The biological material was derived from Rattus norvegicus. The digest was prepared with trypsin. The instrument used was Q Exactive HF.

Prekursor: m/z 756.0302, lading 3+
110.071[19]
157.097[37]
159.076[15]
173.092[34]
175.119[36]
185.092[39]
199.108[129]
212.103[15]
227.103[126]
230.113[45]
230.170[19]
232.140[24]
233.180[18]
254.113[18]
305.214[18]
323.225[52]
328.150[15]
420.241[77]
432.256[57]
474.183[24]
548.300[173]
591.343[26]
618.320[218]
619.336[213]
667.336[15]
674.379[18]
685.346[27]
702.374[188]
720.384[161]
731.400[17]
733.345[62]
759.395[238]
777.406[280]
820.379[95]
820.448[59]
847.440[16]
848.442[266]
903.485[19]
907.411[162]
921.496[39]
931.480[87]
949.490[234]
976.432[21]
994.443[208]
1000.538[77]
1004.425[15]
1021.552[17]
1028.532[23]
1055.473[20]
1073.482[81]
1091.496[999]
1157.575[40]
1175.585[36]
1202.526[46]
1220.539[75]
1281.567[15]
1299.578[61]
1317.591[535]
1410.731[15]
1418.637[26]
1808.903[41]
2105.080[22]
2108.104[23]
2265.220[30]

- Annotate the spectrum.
  internal PS-CO (157.097), internal TG (159.076), internal AT (173.092), y1 (175.119), internal PS (185.092), internal TP (199.108), internal ATG-H2O (212.103), internal PE (227.103), internal ATG (230.113), y2 (232.140), intact tag (305.214), internal TPE (328.150), b1 (420.241), y4 (432.256), internal PSSSN(+0.98) (474.183), b2 (548.300), a3 (591.343), y6 (618.320), b3 (619.336), b4-H2O (702.374), b4 (720.384), y7 (733.345), b5-H2O (759.395), b5 (777.406), y8 (820.379), a6 (820.448), b6 (848.442), y9 (907.411), a7 (921.496), b7-H2O (931.480), b7 (949.490), y10-H2O (976.432), y10 (994.443), b8-H2O (1028.532), y11-H2O (1073.482), y11 (1091.496), b9-H2O (1157.575), b9 (1175.585), y12-H2O (1202.526), y12 (1220.539), y13-H2O (1299.578), y13 (1317.591), y14 (1418.637)

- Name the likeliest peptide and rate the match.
  (+304.21)-DQATGATPEPSSSN(+0.98)GESLGR (firm)

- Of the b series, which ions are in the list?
  b1, b2, b3, b4, b5, b6, b7 and b9.

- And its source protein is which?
  Phosphatidylinositol transfer protein, membrane-associated 2 (Pitpnm2, A0A8I6AUE0), residues 276 to 295.